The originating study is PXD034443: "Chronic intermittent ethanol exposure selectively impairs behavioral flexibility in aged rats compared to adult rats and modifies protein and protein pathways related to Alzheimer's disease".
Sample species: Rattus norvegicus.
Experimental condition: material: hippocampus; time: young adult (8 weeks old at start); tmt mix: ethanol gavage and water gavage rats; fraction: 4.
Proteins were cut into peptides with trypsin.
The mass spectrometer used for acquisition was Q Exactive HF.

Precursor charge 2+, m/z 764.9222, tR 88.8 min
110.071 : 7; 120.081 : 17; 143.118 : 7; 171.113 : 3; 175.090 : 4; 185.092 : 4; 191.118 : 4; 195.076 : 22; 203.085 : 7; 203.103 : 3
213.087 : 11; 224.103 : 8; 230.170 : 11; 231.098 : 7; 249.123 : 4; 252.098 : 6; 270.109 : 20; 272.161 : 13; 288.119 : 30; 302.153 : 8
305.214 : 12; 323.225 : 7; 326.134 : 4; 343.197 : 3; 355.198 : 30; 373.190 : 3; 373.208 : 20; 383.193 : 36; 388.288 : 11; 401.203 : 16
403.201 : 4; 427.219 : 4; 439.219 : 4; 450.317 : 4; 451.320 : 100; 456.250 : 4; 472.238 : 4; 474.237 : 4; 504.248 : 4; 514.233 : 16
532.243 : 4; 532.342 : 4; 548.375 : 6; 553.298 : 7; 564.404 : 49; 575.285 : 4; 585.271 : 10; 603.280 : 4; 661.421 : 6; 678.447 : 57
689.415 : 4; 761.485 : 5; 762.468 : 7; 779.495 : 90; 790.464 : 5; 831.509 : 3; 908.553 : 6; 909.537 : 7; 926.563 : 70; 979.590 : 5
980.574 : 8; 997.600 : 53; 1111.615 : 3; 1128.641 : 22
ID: ETGLMAFTNLK(+304.21) [secure]
Theoretical neutral mass: 1527.8292 Da
Mass error: +0.5 ppm
Intensity explained: 82%
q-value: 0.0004
Assigned peaks:
110.071 : 7 [?]; 120.081 : 17 [imm. F]; 143.118 : 7 [internal-GL-CO]; 171.113 : 3 [internal-GL]; 175.090 : 4 [internal-MA-CO]; 185.092 : 4 [?]; 191.118 : 4 [?]; 195.076 : 22 [?]; 203.085 : 7 [internal-MA]; 203.103 : 3 [a2]
213.087 : 11 [b2-H2O]; 224.103 : 8 [?]; 230.170 : 11 [?]; 231.098 : 7 [b2]; 249.123 : 4 [internal-FT]; 252.098 : 6 [?]; 270.109 : 20 [b3-H2O]; 272.161 : 13 [internal-TGL]; 288.119 : 30 [b3]; 302.153 : 8 [internal-GLM]
305.214 : 12 [cleaved tag]; 323.225 : 7 [?]; 326.134 : 4 [?]; 343.197 : 3 [?]; 355.198 : 30 [?]; 373.190 : 3 [internal-GLMA]; 373.208 : 20 [a4]; 383.193 : 36 [b4-H2O]; 388.288 : 11 [?]; 401.203 : 16 [b4]
403.201 : 4 [internal-TGLM]; 427.219 : 4 [?]; 439.219 : 4 [?]; 450.317 : 4 [?]; 451.320 : 100 [y1]; 456.250 : 4 [?]; 472.238 : 4 [?]; 474.237 : 4 [?]; 504.248 : 4 [a5]; 514.233 : 16 [b5-H2O]
532.243 : 4 [b5]; 532.342 : 4 [?]; 548.375 : 6 [?]; 553.298 : 7 [?]; 564.404 : 49 [y2]; 575.285 : 4 [a6]; 585.271 : 10 [b6-H2O]; 603.280 : 4 [b6]; 661.421 : 6 [y3-NH3]; 678.447 : 57 [y3]
689.415 : 4 [?]; 761.485 : 5 [y4-H2O]; 762.468 : 7 [y4-NH3]; 779.495 : 90 [y4]; 790.464 : 5 [?]; 831.509 : 3 [?]; 908.553 : 6 [y5-H2O]; 909.537 : 7 [y5-NH3]; 926.563 : 70 [y5]; 979.590 : 5 [y6-H2O]
980.574 : 8 [y6-NH3]; 997.600 : 53 [y6]; 1111.615 : 3 [y7-NH3]; 1128.641 : 22 [y7]